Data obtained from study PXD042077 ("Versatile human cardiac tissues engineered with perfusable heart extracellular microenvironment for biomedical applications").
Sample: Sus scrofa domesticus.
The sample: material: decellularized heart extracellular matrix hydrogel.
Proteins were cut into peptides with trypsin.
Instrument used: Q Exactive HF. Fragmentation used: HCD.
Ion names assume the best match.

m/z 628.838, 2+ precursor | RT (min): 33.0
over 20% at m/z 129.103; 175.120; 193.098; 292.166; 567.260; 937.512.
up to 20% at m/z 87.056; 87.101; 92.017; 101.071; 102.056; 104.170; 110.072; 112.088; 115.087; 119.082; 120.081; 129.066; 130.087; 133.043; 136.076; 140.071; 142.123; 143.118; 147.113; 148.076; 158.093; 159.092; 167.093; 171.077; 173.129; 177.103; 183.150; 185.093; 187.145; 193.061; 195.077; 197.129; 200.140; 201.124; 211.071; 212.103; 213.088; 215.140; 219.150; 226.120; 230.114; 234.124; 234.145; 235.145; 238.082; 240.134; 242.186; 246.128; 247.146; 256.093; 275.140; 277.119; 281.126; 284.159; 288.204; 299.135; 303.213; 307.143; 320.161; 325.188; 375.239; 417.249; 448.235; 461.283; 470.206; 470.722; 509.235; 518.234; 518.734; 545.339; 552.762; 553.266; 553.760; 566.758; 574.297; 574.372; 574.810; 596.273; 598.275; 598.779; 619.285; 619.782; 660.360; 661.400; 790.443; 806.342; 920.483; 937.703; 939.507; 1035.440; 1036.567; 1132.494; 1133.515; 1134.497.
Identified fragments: a1 = 193.098, a2 = 292.166, y8 = 937.512, y1 = 175.120, b2 = 320.161, y6 = 661.400, y7 = 790.443, immonium F = 120.081, immonium Y = 136.076, int VF = 247.146, y4 = 461.283, immonium E = 102.056, int SI-CO = 173.129, y8-NH3 = 920.483, int SI = 201.124, int VF-CO = 219.150, y1-NH3 = 158.093, int FE = 277.119, y5 = 574.372, y2 = 303.213, immonium R-NH3 = 112.088, b4 = 596.273
Best match: (+57.02)-YVFESIGTKR (0.65); else anything else (0.35)
Precursor neutral mass: 1255.661 Da